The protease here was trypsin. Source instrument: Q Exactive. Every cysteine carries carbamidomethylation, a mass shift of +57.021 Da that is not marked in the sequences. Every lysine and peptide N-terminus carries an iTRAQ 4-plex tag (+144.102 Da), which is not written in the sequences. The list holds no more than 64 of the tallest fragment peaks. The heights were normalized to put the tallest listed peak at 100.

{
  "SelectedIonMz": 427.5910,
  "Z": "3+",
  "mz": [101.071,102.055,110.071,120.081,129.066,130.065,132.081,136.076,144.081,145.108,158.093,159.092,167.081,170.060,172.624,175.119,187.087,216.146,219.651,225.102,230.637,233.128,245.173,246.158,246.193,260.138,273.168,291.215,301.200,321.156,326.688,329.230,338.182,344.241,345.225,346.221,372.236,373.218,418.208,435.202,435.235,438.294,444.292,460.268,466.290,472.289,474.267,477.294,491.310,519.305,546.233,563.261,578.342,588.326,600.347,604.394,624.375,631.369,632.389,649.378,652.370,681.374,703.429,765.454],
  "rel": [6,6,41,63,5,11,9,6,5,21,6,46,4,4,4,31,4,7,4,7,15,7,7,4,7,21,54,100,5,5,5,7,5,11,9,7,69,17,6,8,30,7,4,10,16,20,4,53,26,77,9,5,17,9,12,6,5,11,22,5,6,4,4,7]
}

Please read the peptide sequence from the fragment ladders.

Taking the precursor at m/z 427.5910 with its charge of 3+, we get a neutral mass of 1279.751 Da.

Start at 19.018 (water plus a proton) and follow the y series from the C-terminus:
y1 291.215: +272.197 = K(+144.10)
y2 477.294: +186.079 = W
y3 578.342: +101.048 = T
y4 649.378: +71.036 = A
Mass difference, last y ion to MH+: 631.38 = a gap (residues unknown)

The b-ion series, read from the N-terminus, with a start of 1.007 (one proton):
b1 273.168: +272.161 = Q with the terminal +144.10
b2 372.236: +99.068 = V
b3 519.305: +147.069 = F
b4 632.389: +113.084 = L/I
b5 703.429: +71.040 = A
From: last b ion; to: whole peptide (MH+ - H2O); difference: 559.32 = a gap (residues unknown)

So the match is QVFLATWK, and its mass works out to 1279.753 Da. These steps cannot tell L from I.

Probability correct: 0.99
Fragment matches: 101.071 is immonium Q | 120.081 is immonium F | 145.108 is intact tag | 159.092 is immonium W | 230.637 is y2-NH3(2+) | 245.173 is a1 | 273.168 is b1 | 291.215 is y1 | 344.241 is a2 | 372.236 is b2 | 373.218 is y5-NH3(2+) | 460.268 is y2-NH3 | 477.294 is y2 | 491.310 is a3 | 519.305 is b3 | 578.342 is y3 | 604.394 is a4 | 631.369 is y4-H2O | 632.389 is b4 | 649.378 is y4 | 703.429 is b5